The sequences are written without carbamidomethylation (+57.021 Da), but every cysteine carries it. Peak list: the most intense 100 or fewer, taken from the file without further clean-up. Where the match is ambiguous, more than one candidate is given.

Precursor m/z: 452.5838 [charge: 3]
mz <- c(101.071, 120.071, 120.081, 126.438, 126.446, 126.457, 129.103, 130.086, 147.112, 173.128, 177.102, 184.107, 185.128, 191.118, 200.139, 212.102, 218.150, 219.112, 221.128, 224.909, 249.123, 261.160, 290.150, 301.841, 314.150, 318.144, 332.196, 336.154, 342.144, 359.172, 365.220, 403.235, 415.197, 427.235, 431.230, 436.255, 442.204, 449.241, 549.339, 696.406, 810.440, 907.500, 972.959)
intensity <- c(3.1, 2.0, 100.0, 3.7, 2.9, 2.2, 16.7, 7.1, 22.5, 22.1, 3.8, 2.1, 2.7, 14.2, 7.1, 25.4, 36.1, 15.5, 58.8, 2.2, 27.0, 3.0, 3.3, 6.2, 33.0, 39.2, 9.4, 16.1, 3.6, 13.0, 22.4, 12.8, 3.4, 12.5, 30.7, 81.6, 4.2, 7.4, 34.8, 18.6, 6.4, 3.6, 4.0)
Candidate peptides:
* TFSIPNFLAFAK, probability 99%
Formula: C67H98N14O16
Intensity explained: 85%
Backbone bonds with an ion: 9 of 11
Protein's organism: Sordaria macrospora
Measured neutral mass: 1354.730 Da
Matched peaks: Imm-F 120.081, y4 436.255, a2 221.128, b3-H2O 318.144, y2 218.150, y5 549.339, b4-H2O 431.230, b2 249.123, internal-PN 212.102, y1 147.112, y3 365.220, y6 696.406, y1-H2O 129.103, b3 336.154, internal-AF 219.112, internal-AF-CO 191.118, internal-PNF 359.172, internal-LAFA 403.235, internal-FLA 332.196, b4 449.241, y1-NH3 130.086, y2-H2O 200.139, y8 907.500, internal-AFA 290.150, internal-FL 261.160, internal-LA 185.128, internal-PN-CO 184.107

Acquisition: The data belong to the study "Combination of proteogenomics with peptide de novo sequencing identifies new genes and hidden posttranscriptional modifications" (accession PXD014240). Origin (species): Sordaria macrospora. Protein digestion was performed with trypsin.